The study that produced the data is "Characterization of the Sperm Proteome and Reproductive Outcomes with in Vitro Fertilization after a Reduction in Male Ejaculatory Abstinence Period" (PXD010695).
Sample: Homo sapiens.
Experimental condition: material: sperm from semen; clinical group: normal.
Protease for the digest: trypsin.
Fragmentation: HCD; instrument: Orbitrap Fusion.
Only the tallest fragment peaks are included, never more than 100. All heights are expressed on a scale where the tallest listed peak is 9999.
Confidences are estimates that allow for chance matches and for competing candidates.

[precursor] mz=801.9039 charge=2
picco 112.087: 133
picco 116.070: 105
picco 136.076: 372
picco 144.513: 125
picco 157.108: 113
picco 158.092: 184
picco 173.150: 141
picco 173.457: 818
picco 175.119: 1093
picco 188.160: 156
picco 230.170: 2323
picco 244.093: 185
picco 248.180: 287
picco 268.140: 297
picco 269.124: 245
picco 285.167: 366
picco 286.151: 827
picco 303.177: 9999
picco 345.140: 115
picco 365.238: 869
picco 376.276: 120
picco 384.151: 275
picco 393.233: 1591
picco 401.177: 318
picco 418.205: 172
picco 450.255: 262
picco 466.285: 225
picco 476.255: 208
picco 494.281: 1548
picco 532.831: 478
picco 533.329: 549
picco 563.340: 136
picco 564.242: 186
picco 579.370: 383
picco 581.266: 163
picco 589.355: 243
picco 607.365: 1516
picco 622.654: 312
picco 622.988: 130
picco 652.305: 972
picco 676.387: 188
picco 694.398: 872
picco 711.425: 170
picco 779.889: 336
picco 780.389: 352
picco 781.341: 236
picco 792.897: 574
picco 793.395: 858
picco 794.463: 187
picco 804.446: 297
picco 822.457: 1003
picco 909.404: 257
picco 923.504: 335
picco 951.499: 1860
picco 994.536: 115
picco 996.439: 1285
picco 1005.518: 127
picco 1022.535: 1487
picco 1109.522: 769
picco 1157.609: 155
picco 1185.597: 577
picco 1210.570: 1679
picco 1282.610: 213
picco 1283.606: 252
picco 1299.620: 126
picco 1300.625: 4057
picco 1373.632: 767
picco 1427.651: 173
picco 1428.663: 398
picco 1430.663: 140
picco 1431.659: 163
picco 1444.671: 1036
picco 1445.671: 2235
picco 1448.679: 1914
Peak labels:
ion	m/z
y2	303.177
b9	1300.625
whole tag	230.170
b6	951.499
y10	1210.570
b1	393.233
b2	494.281
b3	607.365
b7	1022.535
y8	996.439
y1	175.119
b5	822.457
y5	652.305
b4	694.398
a1	365.238
precursor-NH3++	793.395
y2-NH3	286.151
y9	1109.522
b8	1185.597
precursor-H2O++	792.897
a3	579.370
imm(Y)	136.076
y2-H2O	285.167
a6	923.504
y3-NH3	401.177
b5-H2O	804.446
y7	909.404
b9-NH3	1283.606
b3-H2O	589.355
y6	781.341
a2	466.285
b9-H2O	1282.610
b4-H2O	676.387
a5	794.463
y4-NH3	564.242
internal DQ	244.093
y1-NH3	158.092
y3	418.205
y4	581.266
a8	1157.609
imm(R-NH3)	112.087
b7-NH3	1005.518
internal SQE	345.140
a7	994.536
y1-H2O	157.108
Top candidate: [TMT6plex]-YTISQEAYDQR
Conf.: very high
Chemical formula: C67[13C]4H108N17[15N]O24 | Monoisotopic mass: 1601.7888 Da | Explained intensity: 77% | From protein: Tubulin-folding cofactor B (TBCB, Q99426) | Protein's organism: Homo sapiens | Precursor neutral mass: 1601.793 Da